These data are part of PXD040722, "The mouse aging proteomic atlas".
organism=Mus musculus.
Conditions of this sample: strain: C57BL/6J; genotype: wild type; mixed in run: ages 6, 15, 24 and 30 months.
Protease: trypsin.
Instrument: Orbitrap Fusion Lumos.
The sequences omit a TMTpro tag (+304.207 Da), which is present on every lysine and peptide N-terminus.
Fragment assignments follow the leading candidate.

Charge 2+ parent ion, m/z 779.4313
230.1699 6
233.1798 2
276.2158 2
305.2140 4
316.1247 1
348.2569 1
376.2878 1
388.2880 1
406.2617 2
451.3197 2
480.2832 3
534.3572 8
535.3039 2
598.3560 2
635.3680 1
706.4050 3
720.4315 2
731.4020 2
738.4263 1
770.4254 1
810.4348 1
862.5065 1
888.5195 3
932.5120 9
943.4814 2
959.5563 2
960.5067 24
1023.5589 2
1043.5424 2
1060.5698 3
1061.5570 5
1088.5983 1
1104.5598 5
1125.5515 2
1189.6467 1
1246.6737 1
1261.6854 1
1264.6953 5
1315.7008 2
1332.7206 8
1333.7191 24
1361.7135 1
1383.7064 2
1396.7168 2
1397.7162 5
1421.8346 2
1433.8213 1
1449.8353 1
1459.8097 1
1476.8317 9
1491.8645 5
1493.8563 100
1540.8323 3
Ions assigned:
305.2140  cleaved tag
406.2617  b1
451.3197  y1
534.3572  y2-CH4SO
535.3039  b2
598.3560  y2
731.4020  b4-NH3
770.4254  prec-H2O++
810.4348  y4
932.5120  a6
943.4814  b6-NH3
959.5563  y6-CH4SO
960.5067  b6
1023.5589  y6
1043.5424  b7-CH4SO
1088.5983  y7-CH4SO
Peptide call: TEGRPDM[Oxidation]K, 90%
Modified residues: oxidation on M7
Calculated mass: 1556.8478 Da
Share of listed intensity explained: 23%
Backbone bonds with an ion: 5 of 7
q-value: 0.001
Protein match: Apolipoprotein M (Apom, Q9Z1R3)
Position in protein: 115-122
Precursor neutral mass: 1556.848 Da
Residues the ladder does not order: G3-R4, P5-D6